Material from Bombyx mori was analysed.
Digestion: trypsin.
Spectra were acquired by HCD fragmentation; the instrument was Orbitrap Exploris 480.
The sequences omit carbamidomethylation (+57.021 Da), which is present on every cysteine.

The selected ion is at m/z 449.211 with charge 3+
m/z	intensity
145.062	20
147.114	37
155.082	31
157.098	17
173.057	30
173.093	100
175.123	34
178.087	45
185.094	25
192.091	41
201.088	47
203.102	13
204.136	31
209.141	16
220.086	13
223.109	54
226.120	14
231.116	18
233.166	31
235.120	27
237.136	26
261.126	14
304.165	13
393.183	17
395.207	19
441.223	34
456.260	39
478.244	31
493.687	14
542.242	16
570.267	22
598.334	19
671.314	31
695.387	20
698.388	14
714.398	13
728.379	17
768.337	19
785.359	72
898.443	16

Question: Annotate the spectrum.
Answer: 145.062 [a2] | 173.057 [b2] | 304.165 [y2] | 393.183 [y6^2+] | 441.223 [y3] | 570.267 [y4] | 671.314 [y5] | 768.337 [y6-NH3] | 785.359 [y6] | 898.443 [y7]

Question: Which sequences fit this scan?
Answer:
1. GDQFINTEHER (confidence 0.99)

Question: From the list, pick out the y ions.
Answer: y2, y3, y4, y5, y6 and y7.